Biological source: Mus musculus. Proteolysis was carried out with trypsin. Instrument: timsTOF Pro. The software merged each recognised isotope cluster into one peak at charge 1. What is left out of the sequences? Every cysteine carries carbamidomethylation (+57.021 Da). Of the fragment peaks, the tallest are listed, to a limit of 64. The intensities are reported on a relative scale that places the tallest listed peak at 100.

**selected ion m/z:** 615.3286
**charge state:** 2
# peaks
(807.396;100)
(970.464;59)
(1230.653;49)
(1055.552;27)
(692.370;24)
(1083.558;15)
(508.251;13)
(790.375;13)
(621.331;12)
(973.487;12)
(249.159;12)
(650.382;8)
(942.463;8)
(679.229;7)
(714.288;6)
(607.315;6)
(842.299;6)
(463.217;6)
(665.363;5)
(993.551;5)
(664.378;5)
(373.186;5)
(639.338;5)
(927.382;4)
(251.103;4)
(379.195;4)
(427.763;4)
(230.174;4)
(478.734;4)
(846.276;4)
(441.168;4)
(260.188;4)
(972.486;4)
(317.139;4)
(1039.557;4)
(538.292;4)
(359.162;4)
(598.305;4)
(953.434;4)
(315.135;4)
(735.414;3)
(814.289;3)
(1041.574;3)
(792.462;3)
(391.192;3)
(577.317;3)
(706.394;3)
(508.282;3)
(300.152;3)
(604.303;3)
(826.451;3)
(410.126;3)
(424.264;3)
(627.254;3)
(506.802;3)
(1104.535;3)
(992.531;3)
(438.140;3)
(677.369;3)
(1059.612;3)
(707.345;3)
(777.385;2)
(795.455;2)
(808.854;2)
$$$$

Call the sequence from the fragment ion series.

Precursor: m/z 615.3286; charge: 2+; neutral mass: 1228.643 Da.

For the b series, read from the N-terminus and start from a proton (1.007):
b 508.251: +507.244 = a gap, not read here
b 621.331: +113.080 = L/I
b 692.370: +71.039 = A
b 807.396: +115.026 = D
b 970.464: +163.068 = Y
b 1083.558: +113.094 = L/I
How far from the last b ion to MH+ minus water? 128.08 = K

What the steps support is {507.244}LADYLK; they leave the rest open. L is written for L/I.

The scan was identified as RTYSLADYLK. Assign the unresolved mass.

The gap of 507.244 is RTYS, calculated 507.244.
Total: 1228.645 Da calculated, 1228.643 Da from the precursor.

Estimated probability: 0.99
Fragment assignments: [(538.29, "y4"), (972.49, "y8"), (508.25, "b4"), (621.33, "b5"), (692.37, "b6"), (807.40, "b7"), (970.46, "b8"), (1083.56, "b9"), (1055.55, "y9-H2O"), (604.30, "b5-NH3"), (790.38, "b7-NH3"), (953.43, "b8-NH3"), (664.38, "a6"), (942.46, "a8"), (251.10, "int YS"), (300.15, "int LAD"), (463.22, "int LADY")]